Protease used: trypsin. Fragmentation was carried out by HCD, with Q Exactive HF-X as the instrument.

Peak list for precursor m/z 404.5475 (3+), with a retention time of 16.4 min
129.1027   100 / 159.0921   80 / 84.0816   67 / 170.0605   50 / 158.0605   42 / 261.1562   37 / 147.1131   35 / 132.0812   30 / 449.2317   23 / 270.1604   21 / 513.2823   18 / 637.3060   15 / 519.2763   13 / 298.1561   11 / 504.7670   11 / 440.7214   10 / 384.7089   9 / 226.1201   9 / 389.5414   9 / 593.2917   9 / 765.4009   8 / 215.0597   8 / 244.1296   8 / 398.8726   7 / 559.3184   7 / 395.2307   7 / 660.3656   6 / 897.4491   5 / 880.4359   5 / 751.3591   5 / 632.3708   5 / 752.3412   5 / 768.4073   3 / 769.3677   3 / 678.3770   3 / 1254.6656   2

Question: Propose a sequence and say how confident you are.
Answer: WKEVRHDNK, 99%

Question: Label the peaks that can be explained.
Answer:
mz,ion
147.1131,y1 +K
261.1562,y2 +N
768.4073,y6
384.7089,y6(2+)
897.4491,y7 +E
449.2317,y7(2+)
513.2823,y8(2+) +K
129.1027,y1-H2O
244.1296,y2-NH3
880.4359,y7-NH3
440.7214,y7-NH3(2+)
504.7670,y8-NH3(2+)
298.1561,b2-NH3
398.8726,prec-NH3(3+)
84.0816,K-NH3 immonium
159.0921,W immonium

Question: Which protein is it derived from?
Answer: DNA topoisomerase 1 (Top1, Q04750), residues 403 to 411.